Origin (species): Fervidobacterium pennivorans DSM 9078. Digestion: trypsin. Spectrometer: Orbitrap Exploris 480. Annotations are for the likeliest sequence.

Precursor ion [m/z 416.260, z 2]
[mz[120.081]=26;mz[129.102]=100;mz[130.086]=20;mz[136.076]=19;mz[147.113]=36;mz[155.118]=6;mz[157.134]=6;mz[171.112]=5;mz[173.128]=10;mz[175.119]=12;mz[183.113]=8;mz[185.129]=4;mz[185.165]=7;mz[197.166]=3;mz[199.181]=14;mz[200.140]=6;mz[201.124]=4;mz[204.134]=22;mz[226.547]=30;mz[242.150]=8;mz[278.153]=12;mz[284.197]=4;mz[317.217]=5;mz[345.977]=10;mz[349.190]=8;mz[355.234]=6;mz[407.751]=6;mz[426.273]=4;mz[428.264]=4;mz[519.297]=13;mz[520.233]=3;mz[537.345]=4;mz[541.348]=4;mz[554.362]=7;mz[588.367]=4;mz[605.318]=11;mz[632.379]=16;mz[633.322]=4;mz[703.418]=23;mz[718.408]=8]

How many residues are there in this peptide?
A total of 8 residues.

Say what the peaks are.
- 147.11: y1 +K
- 278.15: y2 +M
- 349.19: y3 +A
- 519.30: y5 +GL
- 632.38: y6 +L
- 703.42: y7 +A
- 200.14: b2 +KA
- 554.36: b6
- 129.10: y1-H2O
- 130.09: y1-NH3
- 183.11: b2-NH3
- 537.35: b6-NH3
- 407.75: parent-NH3++
- 242.15: int. ALG
- 284.20: int. LGL
- 355.23: int. ALGL

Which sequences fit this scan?
1. KALGLAMK [0.99]

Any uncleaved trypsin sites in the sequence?
1 found, after K1.